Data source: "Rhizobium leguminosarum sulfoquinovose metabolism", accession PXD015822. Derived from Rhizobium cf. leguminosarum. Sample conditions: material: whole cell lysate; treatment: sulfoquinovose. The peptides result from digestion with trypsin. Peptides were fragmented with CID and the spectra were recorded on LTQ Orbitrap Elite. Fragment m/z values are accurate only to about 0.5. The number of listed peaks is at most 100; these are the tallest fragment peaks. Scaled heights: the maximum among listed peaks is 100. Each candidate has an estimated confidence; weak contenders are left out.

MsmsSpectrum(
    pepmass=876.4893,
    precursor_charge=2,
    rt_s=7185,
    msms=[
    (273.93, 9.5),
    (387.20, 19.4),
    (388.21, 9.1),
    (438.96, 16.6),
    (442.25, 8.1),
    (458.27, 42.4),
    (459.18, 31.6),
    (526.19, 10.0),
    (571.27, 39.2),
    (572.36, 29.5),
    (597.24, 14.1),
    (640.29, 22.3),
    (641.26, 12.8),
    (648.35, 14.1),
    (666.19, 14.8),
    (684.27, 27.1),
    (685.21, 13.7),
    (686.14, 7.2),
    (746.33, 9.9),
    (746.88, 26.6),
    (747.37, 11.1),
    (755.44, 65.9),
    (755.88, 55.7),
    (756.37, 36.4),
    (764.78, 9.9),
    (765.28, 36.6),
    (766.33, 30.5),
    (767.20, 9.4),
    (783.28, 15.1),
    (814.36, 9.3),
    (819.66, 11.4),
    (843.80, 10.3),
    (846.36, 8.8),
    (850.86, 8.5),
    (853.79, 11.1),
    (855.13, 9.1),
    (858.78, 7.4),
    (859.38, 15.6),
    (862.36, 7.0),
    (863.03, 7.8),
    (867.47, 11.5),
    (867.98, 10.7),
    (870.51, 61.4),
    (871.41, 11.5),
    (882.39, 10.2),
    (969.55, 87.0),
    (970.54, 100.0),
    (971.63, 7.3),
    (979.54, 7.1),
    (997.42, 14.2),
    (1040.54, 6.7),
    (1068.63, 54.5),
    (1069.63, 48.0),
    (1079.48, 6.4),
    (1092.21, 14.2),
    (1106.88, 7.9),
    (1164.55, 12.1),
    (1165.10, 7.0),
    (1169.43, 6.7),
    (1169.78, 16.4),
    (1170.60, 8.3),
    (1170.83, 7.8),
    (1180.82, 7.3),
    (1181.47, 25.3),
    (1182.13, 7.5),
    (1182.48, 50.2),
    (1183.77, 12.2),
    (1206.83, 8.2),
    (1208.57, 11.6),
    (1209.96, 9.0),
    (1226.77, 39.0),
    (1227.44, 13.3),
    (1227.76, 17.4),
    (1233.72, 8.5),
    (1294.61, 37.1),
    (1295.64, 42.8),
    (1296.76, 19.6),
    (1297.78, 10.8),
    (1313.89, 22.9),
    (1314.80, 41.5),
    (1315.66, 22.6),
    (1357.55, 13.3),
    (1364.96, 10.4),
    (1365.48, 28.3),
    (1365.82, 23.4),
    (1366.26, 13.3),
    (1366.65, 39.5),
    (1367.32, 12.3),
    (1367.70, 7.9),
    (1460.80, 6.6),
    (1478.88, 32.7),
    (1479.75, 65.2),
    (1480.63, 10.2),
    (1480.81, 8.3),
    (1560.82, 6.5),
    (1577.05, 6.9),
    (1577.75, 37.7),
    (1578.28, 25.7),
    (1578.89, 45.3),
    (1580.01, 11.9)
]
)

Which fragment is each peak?
969.55 y9 | 755.44 y7 | 870.51 y8 | 1068.63 y10 | 458.27 y4 | 571.27 y5 | 1226.77 y12 | 1577.75 b16 | 1294.61 b13 | 765.28 b8-18 | 1478.88 b15 | 1365.48 b14 | 684.27 b7 | 1181.47 b12 | 1313.89 y13 | 387.20 y3 | 438.96 b4 | 1169.78 y11 | 783.28 b8 | 666.19 b7-18 | 997.42 b10 | 685.21 b7 M+1 | 1164.55 b12-17 | 867.47 p-18^2 | 871.41 y8 M+1 | 882.39 b9 | 526.19 b5 | 273.93 y2 | 1170.60 y11 M+1 | 979.54 b10-18 | 1040.54 a11 | 1460.80 b15-18 | 1560.82 b16-17

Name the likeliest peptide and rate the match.
(pyro)-QMPVSGTVVDAILALVR
Est. probability: 99%

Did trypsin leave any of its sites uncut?
There are none.

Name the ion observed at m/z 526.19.
The annotation at m/z 526.19 is b5, which stands for the first 5 residues (QMPVS), charge 1+.

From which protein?
MoxR family ATPase (HLI17_18395, A0A7Y2R6F2, Rhizobium laguerreae), residues 234 to 250.

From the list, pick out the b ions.
b4, b5, b7, b8, b9, b10, b12, b13, b14, b15 and b16.